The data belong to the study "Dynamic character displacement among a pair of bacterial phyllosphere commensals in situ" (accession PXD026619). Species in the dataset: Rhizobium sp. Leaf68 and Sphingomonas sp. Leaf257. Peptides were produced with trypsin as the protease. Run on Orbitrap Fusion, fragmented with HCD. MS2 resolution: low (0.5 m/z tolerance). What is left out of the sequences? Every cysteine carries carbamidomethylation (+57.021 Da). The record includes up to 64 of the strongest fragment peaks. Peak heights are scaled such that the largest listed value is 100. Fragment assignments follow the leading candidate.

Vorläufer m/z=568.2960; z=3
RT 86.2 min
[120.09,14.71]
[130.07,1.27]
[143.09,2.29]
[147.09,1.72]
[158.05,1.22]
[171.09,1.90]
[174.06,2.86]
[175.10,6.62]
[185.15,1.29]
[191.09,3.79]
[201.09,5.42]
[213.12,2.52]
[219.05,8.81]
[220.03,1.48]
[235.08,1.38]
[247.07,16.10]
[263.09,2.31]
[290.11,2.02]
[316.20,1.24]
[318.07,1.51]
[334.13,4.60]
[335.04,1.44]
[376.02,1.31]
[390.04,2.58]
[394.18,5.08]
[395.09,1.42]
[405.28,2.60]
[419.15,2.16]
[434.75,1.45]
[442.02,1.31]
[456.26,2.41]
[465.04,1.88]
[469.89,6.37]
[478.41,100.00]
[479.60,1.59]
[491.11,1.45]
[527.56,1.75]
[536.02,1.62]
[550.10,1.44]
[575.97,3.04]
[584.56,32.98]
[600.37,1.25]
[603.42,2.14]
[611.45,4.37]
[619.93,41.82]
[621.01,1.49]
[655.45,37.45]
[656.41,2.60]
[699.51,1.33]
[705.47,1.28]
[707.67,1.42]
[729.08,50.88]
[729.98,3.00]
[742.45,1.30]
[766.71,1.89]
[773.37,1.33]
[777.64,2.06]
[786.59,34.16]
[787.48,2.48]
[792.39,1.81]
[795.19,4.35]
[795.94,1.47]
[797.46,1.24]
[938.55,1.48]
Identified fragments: y_1 = 175.10, y_4 = 456.26, y_5 = 603.42, y_8++ = 478.41, y_10++ = 584.56, y_10+++ = 390.04, y_11++ = 619.93, y_12++ = 655.45, y_13++ = 729.08, y_14++ = 786.59, b_2 = 247.07, b_3 = 394.18, a_2 = 219.05, imm F = 120.09, b_3 iso1 = 395.09
Match: MDFAAPDPVRFPALR
Posterior probability: 99%
Other candidates: nothing close
Modifications: none
Molecular formula: C78H119N21O20S
Explained intensity: 77%
Bond coverage: 9 of 14
Protein match: 1-deoxy-D-xylulose 5-phosphate reductoisomerase (dxr, A0A147J014)
Protein positions: 292-306
Observed mass: 1701.866 Da
Residues whose order the peaks leave open: P6-D7, P8-R10, P12-L14